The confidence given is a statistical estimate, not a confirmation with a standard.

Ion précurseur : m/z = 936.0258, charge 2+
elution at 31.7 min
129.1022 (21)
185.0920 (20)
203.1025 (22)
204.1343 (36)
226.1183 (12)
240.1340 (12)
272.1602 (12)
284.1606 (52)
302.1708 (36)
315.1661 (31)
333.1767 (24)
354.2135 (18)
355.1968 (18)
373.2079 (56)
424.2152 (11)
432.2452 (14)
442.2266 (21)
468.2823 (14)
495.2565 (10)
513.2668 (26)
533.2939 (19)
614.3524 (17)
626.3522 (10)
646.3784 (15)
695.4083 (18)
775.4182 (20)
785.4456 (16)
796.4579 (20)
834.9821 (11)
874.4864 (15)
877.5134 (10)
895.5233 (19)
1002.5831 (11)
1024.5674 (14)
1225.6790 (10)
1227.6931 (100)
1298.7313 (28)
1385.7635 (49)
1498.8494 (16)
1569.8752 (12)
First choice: TTVALSAPQKVELTVE[+57.0215]K
Estimated probability: 0.60
Alternative assignments: TTVALSAPQKVELTVEK[+57.0215] (prob. 0.10)
Precursor neutral mass: 1870.037 Da
Peak labels, assuming the first:
m/z 129.1022: y1-H2O
m/z 185.0920: b2-H2O
m/z 203.1025: b2
m/z 226.1183: internal-PQ
m/z 272.1602: internal-TVA
m/z 284.1606: b3-H2O
m/z 302.1708: b3
m/z 315.1661: y2-H2O
m/z 333.1767: y2
m/z 354.2135: internal-PQK
m/z 355.1968: b4-H2O
m/z 373.2079: b4
m/z 432.2452: y3
m/z 468.2823: b5-H2O
m/z 533.2939: y4
m/z 614.3524: y10^2
m/z 626.3522: b7-H2O
m/z 646.3784: y5
m/z 695.4083: internal-PQKVEL
m/z 775.4182: y6
m/z 785.4456: y14^2
m/z 834.9821: y15^2
m/z 874.4864: y7
m/z 1002.5831: y8
m/z 1225.6790: b12
m/z 1227.6931: y10
m/z 1298.7313: y11
m/z 1385.7635: y12
m/z 1498.8494: y13
m/z 1569.8752: y14

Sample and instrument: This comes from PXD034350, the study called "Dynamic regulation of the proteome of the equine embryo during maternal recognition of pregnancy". Sample origin: Equus caballus. Conditions of this sample: material: embryo (conceptus). Digest: trypsin. MS/MS on Q Exactive HF, fragmentation by HCD.